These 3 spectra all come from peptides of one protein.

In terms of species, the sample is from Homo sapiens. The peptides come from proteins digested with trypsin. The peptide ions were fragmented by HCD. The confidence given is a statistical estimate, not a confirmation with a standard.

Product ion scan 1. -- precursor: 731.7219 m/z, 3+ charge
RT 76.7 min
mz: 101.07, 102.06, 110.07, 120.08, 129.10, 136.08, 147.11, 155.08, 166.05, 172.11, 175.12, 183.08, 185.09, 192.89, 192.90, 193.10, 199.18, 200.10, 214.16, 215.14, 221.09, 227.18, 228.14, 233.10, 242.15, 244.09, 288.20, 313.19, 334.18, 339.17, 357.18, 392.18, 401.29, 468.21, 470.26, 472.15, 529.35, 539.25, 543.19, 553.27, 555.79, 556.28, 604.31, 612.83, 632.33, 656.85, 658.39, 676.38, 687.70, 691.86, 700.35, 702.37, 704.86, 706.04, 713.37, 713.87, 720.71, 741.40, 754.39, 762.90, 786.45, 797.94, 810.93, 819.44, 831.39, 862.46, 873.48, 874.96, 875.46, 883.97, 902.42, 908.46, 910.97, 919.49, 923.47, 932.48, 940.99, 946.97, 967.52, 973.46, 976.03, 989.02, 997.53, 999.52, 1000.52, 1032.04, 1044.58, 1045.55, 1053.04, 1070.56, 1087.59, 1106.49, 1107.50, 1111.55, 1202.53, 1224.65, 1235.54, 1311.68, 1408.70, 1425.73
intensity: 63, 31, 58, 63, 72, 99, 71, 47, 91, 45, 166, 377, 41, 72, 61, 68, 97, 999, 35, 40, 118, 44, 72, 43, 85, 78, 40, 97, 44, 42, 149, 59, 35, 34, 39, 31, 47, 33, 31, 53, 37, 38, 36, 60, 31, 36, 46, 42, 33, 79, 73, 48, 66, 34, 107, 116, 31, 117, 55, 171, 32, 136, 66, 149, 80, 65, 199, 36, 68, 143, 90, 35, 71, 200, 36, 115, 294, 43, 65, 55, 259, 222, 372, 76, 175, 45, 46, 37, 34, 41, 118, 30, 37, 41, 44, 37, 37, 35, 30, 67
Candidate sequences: {"AQLNELVNSHGRSQ[+0.9840]EQLIR": 0.90, "AQLNELVNSHGR[+0.9840]SQEQLIR": 0.10}
Fragment annotation for the first candidate: y1 = 175.12 | y2 = 288.20 | y3 = 401.29 | y4 = 529.35 | y5 = 658.39 | y9 = 1087.59 | y10 = 1224.65 | y10^2 = 612.83 | y11 = 1311.68 | y12 = 1425.73 | y12^2 = 713.37 | y13^2 = 762.90 | y14^2 = 819.44 | y15^2 = 883.97 | y16^2 = 940.99 | y17^2 = 997.53 | b2 = 200.10 | b3 = 313.19 | b5 = 556.28 | y9-NH3 = 1070.56 | y10-NH3^2 = 604.31 | y12-NH3 = 1408.70 | y12-NH3^2 = 704.86 | y13-NH3^2 = 754.39 | y14-NH3^2 = 810.93 | y15-H2O^2 = 874.96 | y16-NH3^2 = 932.48 | y17-NH3^2 = 989.02 | y18-NH3^2 = 1053.04 | b2-NH3 = 183.08 | b5-NH3 = 539.25 | a2 = 172.11 | LI-CO internal = 199.18 | QL-CO internal = 214.16 | LI internal = 227.18 | LN internal = 228.14 | QL internal = 242.15 | NE internal = 244.09 | LNE-H2O internal = 339.17 | LNE internal = 357.18 | LNEL internal = 470.26 | Imm-Q = 101.07 | Imm-E = 102.06 | Imm-H = 110.07 | y12^2 13C = 713.87 | y15-H2O^2 13C = 875.46

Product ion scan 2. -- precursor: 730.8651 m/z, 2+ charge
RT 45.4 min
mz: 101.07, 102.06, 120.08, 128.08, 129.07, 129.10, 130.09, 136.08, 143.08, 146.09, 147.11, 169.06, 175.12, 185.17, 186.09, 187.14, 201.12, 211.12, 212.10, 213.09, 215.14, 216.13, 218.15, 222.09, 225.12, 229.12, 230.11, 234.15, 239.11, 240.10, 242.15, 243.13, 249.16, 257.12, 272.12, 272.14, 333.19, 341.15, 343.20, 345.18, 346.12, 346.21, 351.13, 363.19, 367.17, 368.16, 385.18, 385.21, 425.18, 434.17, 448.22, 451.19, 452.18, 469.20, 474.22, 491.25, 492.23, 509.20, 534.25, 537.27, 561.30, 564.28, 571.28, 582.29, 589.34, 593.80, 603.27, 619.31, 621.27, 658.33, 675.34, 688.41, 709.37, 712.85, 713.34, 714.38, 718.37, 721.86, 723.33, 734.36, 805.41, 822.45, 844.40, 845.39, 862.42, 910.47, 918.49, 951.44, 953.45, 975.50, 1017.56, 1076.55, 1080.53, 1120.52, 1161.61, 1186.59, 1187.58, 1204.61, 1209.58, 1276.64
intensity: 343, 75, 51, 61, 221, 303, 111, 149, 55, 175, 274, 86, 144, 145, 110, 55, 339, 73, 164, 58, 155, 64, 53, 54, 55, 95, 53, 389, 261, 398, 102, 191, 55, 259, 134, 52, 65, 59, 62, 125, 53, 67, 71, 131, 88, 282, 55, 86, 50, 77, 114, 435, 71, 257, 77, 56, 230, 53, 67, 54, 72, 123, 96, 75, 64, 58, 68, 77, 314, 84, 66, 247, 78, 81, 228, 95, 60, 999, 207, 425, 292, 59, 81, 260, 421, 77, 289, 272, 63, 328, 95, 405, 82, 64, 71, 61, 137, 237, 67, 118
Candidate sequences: {"QQQTLQLQ[+0.9840]EESK": 0.99}
Fragment annotation: y1 = 147.11 | y2 = 234.15 | y3 = 363.19 | y4 = 492.23 | y5 = 621.27 | y6 = 734.36 | y7 = 862.42 | y8 = 975.50 | y9 = 1076.55 | y10 = 1204.61 | b2 = 257.12 | b3 = 385.18 | y1-H2O = 129.10 | y1-NH3 = 130.09 | y2-H2O = 216.13 | y3-H2O = 345.18 | y4-H2O = 474.22 | y5-H2O = 603.27 | y7-H2O = 844.40 | y7-NH3 = 845.39 | y10-H2O = 1186.59 | y10-NH3 = 1187.58 | y10-H2O^2 = 593.80 | y11-NH3^2 = 658.33 | b2-H2O = 239.11 | b2-NH3 = 240.10 | b3-H2O = 367.17 | b3-NH3 = 368.16 | b4-NH3 = 469.20 | b5-NH3 = 582.29 | b6-H2O = 709.37 | b7-H2O = 822.45 | b9-H2O = 1080.53 | b10-H2O = 1209.58 | a1 = 101.07 | precursor-H2O^2 = 721.86 | TL-CO internal = 187.14 | QT-H2O internal = 212.10 | TL internal = 215.14 | QT internal = 230.11 | LQ internal = 242.15 | LQ[+0.9840] internal = 243.13 | QTL internal = 343.20 | EES internal = 346.12 | Imm-E = 102.06

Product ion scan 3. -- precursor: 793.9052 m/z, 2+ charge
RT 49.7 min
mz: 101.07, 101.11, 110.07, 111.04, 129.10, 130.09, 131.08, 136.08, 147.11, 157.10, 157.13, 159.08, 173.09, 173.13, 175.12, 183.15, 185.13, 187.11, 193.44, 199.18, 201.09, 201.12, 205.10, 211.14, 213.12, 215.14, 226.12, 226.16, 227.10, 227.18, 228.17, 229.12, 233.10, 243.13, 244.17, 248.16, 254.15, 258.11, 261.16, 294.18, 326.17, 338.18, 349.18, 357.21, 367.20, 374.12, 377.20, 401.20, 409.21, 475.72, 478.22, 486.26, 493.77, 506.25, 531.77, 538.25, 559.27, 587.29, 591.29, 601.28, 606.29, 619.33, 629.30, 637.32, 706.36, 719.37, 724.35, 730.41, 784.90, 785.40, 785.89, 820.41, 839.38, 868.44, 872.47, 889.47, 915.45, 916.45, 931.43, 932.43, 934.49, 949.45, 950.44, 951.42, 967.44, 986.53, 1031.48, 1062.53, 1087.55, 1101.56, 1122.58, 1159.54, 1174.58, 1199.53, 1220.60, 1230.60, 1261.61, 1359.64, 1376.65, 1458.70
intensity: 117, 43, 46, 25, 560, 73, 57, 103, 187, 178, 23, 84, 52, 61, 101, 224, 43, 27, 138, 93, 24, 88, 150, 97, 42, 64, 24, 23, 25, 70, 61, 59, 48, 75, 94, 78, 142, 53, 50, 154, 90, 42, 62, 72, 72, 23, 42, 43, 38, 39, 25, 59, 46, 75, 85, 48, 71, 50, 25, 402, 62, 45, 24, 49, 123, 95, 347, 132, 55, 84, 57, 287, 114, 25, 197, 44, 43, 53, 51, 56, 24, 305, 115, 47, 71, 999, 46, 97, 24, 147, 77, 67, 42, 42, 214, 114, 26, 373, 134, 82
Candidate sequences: {"KVEQ[+0.9840]DPGLLQESSR": 0.99}
Fragment annotation: y1 = 175.12 | y3 = 349.18 | y4 = 478.22 | y5 = 606.29 | y6 = 719.37 | y8 = 889.47 | y9 = 986.53 | y9^2 = 493.77 | y10 = 1101.56 | y11 = 1230.60 | y12 = 1359.64 | y13 = 1458.70 | b2 = 228.17 | b3 = 357.21 | b4 = 486.26 | b5 = 601.28 | b8 = 868.44 | b2-NH3 = 211.14 | a1 = 101.11 | precursor-H2O^2 = 784.90 | EQ[+0.9840]D internal = 374.12 | Imm-Q = 101.07 | precursor-H2O^2 13C = 785.40
Probable second peptide in the scan: PIDSSSQPQQQFPK (2+, m/z 793.89): y1 = 147.11 | y2 = 244.17 | b3 = 326.17 | y7 = 872.47 | y9 = 1087.55 | y10 = 1174.58 | y11 = 1261.61 | y12 = 1376.65

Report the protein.
Envoplakin (EVPL, Q92817).